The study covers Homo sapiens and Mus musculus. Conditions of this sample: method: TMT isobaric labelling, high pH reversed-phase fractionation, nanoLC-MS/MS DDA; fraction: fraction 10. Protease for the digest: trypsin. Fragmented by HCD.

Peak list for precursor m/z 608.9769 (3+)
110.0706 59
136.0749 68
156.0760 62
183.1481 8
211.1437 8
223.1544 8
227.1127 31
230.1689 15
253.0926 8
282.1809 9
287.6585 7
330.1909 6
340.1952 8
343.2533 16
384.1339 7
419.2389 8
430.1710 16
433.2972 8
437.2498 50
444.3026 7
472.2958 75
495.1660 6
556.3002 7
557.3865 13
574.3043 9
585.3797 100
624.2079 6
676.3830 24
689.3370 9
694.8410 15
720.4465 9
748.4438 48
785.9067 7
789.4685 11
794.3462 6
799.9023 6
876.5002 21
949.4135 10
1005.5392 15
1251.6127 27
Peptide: [+229.1629]-LELYQEMDHPLAH (almost certain, 99%)
Calculated mass: 1823.9079 Da
Error: +0.5 ppm
Cleavages seen: 12 of 12
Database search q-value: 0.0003
Ion assignments: b3 = 585.3797 | b2 = 472.2958 | immonium Y = 136.0749 | y1 = 156.0760 | immonium H = 110.0706 | y4 = 437.2498 | b4 = 748.4438 | y2 = 227.1127 | b8 = 1251.6127 | b5 = 876.5002 | b1 = 343.2533 | whole tag = 230.1689 | b6 = 1005.5392 | b9(2+) = 694.8410 | a3 = 557.3865 | y8 = 949.4135 | y5 = 574.3043 | y6 = 689.3370 | a4 = 720.4465 | internal PLA = 282.1809 | internal PL = 211.1437 | y3 = 340.1952 | internal DH = 253.0926 | internal PL-CO = 183.1481 | y4-H2O = 419.2389 | a2 = 444.3026 | y5(2+) = 287.6585 | internal MDH = 384.1339 | b11(2+) = 799.9023